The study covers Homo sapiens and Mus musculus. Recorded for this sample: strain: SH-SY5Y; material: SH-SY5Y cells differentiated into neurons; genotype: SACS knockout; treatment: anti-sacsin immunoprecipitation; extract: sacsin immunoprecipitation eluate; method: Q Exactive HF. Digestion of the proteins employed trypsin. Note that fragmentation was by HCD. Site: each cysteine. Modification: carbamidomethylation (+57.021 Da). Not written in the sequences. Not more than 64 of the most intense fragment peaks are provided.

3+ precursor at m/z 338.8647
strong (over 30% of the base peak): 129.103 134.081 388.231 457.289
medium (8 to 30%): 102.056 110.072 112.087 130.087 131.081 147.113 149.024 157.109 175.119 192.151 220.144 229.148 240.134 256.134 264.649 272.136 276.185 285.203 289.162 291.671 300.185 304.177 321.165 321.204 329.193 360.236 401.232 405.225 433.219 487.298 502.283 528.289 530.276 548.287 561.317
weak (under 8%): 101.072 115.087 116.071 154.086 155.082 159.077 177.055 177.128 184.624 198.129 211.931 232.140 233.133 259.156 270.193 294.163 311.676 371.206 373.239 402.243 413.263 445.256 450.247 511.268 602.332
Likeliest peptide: RKQDVVNR
Probability correct: 99%
Modifications: none; Calculated monoisotopic mass: 1013.5730 Da; Matched intensity: 26%; Bonds covered: 6 of 7; Species: Homo sapiens; Neutral mass: 1013.572 Da
Explained peaks:
ion	m/z
imm(Q)	101.072
imm(R-NH3)	112.087
y1-H2O+	157.109
y1+	175.119
b3-H2O++	198.129
b4-NH3++	256.134
b4++	264.649
y2-NH3+	272.136
b2+	285.203
y2+	289.162
y3-NH3+	371.206
y3+	388.231
b3+	413.263
y4+	487.298
b4-NH3+	511.268
b4+	528.289
y5+	602.332